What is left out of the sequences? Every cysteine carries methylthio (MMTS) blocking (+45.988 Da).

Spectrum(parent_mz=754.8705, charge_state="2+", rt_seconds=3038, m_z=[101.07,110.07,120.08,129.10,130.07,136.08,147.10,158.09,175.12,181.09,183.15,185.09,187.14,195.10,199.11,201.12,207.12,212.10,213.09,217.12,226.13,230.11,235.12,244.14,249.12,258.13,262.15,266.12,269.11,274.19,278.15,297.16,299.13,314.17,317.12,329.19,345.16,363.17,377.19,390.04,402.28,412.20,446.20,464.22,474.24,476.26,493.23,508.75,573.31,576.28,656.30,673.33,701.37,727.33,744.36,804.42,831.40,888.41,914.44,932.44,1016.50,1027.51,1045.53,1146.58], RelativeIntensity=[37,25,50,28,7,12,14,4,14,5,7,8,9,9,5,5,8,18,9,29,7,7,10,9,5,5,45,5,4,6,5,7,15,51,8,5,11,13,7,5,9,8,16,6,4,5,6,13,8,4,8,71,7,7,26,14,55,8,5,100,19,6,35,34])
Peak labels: y(1) +R 175.12 | y(2) +S 262.15 | y(6) 673.33 | y(7) +A 744.36 | y(8) +S 831.40 | y(9) +T 932.44 | y(10) +L 1045.53 | y(11) +T 1146.58 | b(4) 464.22 | y(1)-NH3 158.09 | y(2)-H2O 244.14 | y(6)-NH3 656.30 | y(7)-NH3 727.33 | y(9)-H2O 914.44 | y(10)-H2O 1027.51 | b(3)-H2O 345.16 | b(4)-H2O 446.20 | int(QT-H2O) 212.10 | int(QT) 230.11 | int(PAQ) 297.16 | imm F 120.08
Assignment: FSQTLTSAPAQDSR
Confidence in the match: 0.99
Formula: C63H101N19O24 | Calculated monoisotopic mass: 1507.7267 Da | Share of listed intensity explained: 53% | Bonds covered: 8 of 13 | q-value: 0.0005 | Measured neutral mass: 1507.726 Da | Order taken from the database: F1-Q3, P9-D12

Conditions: The sample analysed here came from Campylobacter jejuni subsp. jejuni 81116. Conditions of this sample: strain: 81116; genome: CP000814; material: cells; extract: periplasmic proteins (osmotic shock, TCA precipitation); medium: BHI with 5% fetal bovine serum; time: 16-18 h; setting: microaerobic, 37 °C. The sample was digested using trypsin. Instrument = Q Exactive.